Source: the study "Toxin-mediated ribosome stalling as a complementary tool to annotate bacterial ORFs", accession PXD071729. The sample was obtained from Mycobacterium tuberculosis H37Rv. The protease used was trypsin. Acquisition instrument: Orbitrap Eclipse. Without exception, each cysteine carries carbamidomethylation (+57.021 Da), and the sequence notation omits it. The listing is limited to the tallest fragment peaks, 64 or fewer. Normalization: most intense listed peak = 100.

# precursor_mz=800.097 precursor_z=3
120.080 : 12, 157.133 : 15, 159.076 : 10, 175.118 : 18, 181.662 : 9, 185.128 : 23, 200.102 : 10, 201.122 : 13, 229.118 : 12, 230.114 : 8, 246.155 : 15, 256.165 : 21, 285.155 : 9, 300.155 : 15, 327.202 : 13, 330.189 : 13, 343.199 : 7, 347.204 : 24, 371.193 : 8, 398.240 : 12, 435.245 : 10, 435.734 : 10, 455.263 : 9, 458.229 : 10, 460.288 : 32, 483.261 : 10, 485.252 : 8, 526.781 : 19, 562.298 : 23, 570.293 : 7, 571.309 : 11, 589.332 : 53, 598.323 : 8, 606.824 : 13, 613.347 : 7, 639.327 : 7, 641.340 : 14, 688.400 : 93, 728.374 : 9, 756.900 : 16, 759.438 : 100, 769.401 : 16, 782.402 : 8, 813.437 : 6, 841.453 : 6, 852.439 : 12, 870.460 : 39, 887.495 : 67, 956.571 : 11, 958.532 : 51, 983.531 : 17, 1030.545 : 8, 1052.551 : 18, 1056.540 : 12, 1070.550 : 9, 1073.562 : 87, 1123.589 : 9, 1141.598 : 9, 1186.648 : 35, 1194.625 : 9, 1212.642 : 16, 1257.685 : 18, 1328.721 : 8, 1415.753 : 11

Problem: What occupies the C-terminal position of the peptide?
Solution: Arginine (R).

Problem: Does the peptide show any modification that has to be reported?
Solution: None.

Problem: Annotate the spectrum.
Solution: 175.118 is y1 +R; 246.155 is y2 +A; 347.204 is y3 +T; 460.288 is y4 +L; 589.332 is y5 +E; 688.400 is y6 +V; 759.438 is y7 +A; 887.495 is y8 +Q; 958.532 is y9 +A; 1073.562 is y10 +D; 1186.648 is y11 +L; 1257.685 is y12 +A; 1328.721 is y13 +A; 1415.753 is y14 +S; 185.128 is b2 +LA; 256.165 is b3 +A; 327.202 is b4 +A; 398.240 is b5 +A; 455.263 is b6 +G; 641.340 is b7 +W; 769.401 is b8 +Q; 870.460 is b9 +T; 983.531 is b10 +L; 1070.550 is b11 +S; 1141.598 is b12 +A; 1212.642 is b13 +A; 435.245 is y8-H2O^2; 435.734 is y8-NH3^2; 1056.540 is y10-NH3; 852.439 is b9-H2O; 1052.551 is b11-H2O; 1123.589 is b12-H2O; 1194.625 is b13-H2O; 157.133 is a2; 613.347 is a7; 159.076 is internal SA; 200.102 is internal AQ; 201.122 is internal LS; 229.118 is internal LD; 230.114 is internal QT; 285.155 is internal AAAA; 300.155 is internal ALD; 343.199 is internal QTL; 371.193 is internal AALD

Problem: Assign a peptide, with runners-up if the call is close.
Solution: {"LAAAAGWQTLSAALDAQAVELTAR": 0.99}

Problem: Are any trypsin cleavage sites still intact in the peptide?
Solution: No missed sites.

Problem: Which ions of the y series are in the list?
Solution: y1, y2, y3, y4, y5, y6, y7, y8, y9, y10, y11, y12, y13 and y14.

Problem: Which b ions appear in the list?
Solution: b2, b3, b4, b5, b6, b7, b8, b9, b10, b11, b12 and b13.